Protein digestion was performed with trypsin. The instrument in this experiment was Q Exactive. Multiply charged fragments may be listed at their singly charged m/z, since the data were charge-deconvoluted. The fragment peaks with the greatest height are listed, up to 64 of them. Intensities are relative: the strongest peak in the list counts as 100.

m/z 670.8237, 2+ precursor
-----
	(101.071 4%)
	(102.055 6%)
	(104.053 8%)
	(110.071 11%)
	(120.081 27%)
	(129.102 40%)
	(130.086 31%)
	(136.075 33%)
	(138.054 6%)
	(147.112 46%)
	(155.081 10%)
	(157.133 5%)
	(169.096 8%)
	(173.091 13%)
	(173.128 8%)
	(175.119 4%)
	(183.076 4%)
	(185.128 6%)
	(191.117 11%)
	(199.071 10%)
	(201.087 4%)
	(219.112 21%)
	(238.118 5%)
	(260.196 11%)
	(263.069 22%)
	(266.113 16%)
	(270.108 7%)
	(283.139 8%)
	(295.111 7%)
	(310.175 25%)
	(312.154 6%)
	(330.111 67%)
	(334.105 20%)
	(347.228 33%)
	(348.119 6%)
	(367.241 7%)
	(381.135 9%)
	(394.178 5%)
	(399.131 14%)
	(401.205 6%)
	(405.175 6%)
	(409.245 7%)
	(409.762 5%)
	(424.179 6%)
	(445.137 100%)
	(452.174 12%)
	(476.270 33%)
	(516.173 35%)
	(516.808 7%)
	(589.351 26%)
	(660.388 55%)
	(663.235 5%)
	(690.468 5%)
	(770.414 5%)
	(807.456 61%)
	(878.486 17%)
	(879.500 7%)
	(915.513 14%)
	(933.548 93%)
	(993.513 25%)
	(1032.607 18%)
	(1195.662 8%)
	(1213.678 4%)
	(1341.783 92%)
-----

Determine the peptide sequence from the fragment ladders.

With m/z 670.8237 and charge 2+, the precursor has a neutral mass of 1339.633 Da.

y series | from C-terminus | start H2O + H+ (19.018):
y1 147.112: +128.094 = K
y2 260.196: +113.084 = L/I
y3 347.228: +87.032 = S
y4 476.270: +129.042 = E
y5 589.351: +113.081 = L/I
y6 660.388: +71.037 = A
y7 807.456: +147.068 = F
y8 878.486: +71.030 = A
y9 993.513: +115.027 = D
What remains between the final y ion and the whole peptide (MH+)? 347.13 = an unassigned stretch

b ladder as read from the N-terminus, with a proton (1.007) as the base:
b2 201.087: +200.080 = a gap, perhaps A + E
b3 348.119: +147.032 = M(+15.99)

What the steps support is [200.080]M(+15.99)DAFALESLK; they leave the rest open. I and L are not distinguished.

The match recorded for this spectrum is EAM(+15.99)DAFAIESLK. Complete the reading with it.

EA weighs 200.080, for the gap of 200.080.
The peptide's calculated mass is 1339.633 Da.

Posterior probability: 99%
Assigned peaks: 102.055 a1 | 104.053 imm M | 120.081 imm F | 129.102 y1-H2O | 130.086 y1-NH3 | 147.112 y1 | 157.133 internal AI-CO | 173.091 a2 | 183.076 b2-H2O | 185.128 internal AI | 191.117 internal AF-CO | 201.087 b2 | 219.112 internal AF | 260.196 y2 | 263.069 internal M(+15.99)D | 330.111 b3-H2O | 334.105 internal AM(+15.99)D | 347.228 y3 | 348.119 b3 | 405.175 internal DAFA | 445.137 b4-H2O | 476.270 y4 | 516.173 b5-H2O | 589.351 y5 | 660.388 y6 | 663.235 b6-H2O | 807.456 y7 | 878.486 y8 | 993.513 y9